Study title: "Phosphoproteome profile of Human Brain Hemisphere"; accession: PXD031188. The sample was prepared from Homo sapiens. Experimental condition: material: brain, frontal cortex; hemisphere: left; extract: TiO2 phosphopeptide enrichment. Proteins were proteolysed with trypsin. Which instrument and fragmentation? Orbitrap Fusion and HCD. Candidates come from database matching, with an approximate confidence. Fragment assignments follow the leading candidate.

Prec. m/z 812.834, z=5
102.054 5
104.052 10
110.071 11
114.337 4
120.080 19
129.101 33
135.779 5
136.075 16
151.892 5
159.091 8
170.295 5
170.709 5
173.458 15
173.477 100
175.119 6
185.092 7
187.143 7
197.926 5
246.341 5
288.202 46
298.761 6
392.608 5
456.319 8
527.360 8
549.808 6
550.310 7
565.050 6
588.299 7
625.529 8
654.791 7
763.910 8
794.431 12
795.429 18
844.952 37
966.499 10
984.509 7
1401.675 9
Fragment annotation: {"y1 +R": 175.12, "y2 +L": 288.20, "y5 +NAD": 588.30, "y14(2+)": 794.43, "y15(2+) +T": 844.95, "y18(2+) +SGV": 966.50, "b4": 456.32, "b5 +A": 527.36, "a2": 187.14, "imm(M)": 104.05, "imm(H)": 110.07, "imm(F)": 120.08, "imm(Y)": 136.08}
Sequence: TLKLATPTYGDLNHLVSATMSGVTTSLRFPGQLNADLR at M+1
Probability: 55%
Other contenders: none of these, probability 45%